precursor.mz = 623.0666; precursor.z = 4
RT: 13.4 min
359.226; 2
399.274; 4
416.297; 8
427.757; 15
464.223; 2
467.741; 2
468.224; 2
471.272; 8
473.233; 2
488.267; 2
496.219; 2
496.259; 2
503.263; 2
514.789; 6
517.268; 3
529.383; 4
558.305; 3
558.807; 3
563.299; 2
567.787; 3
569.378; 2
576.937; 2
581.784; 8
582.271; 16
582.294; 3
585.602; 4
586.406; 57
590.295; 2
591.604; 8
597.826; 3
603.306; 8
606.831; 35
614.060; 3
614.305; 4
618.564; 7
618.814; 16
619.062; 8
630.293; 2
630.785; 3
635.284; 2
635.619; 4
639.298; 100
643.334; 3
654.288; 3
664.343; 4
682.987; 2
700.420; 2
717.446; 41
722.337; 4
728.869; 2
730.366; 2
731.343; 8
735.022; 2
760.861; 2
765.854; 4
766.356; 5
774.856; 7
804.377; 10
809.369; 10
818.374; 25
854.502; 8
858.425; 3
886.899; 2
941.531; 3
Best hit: ARERFSQSAEDPSSSHMGIKIR [99%]
Modifications: none | Chemical formula: C103H169N35O35S | Precursor error: +5.3 ppm | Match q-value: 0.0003 | Source protein: Seminal vesicle secretory protein 5 (Svs5, P30933) | Residues the ladder does not order: A1-A9, K20-R22
Labelled peaks:
639.298 b11(2+)
586.406 y5
717.446 y6
606.831 y11(2+)
818.374 b15(2+)
618.814 parent-17(4+)
427.757 y7(2+)
809.369 b15-18(2+)
591.604 b16(3+)
731.343 b13(2+)
619.062 parent-17(4+) 13C
854.502 y7
416.297 y3
581.784 b10(2+)
471.272 y8(2+)
618.564 parent-18(4+)
774.856 b14(2+)
514.789 y9(2+)
766.356 b14-18(2+) 13C
664.343 y12(2+)
529.383 y4
399.274 y3-17
765.854 b14-18(2+)
635.619 b17(3+) 13C
722.337 b13-18(2+)
654.288 b18(3+)
630.785 b11-17(2+)
597.826 y11-18(2+)
858.425 b7-17
941.531 y8
558.807 y10(2+) 13C
558.305 y10(2+)
643.334 b5-17
517.268 b9(2+)
359.226 y6(2+)
569.378 y5-17
730.366 b6-17
630.293 b11-18(2+)
728.869 y13(2+)
496.219 int(PSSSH)
886.899 b16(2+)
635.284 b17(3+)
496.259 b4-17
700.420 y6-17
473.233 b8-17(2+)

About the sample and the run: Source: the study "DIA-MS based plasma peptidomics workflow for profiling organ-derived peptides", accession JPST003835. The sample originates from Mus musculus. Conditions of this sample: material: muscle; extract: endogenous peptide extract. Enzyme field: none; sample not digested. These spectra were measured on timsTOF HT.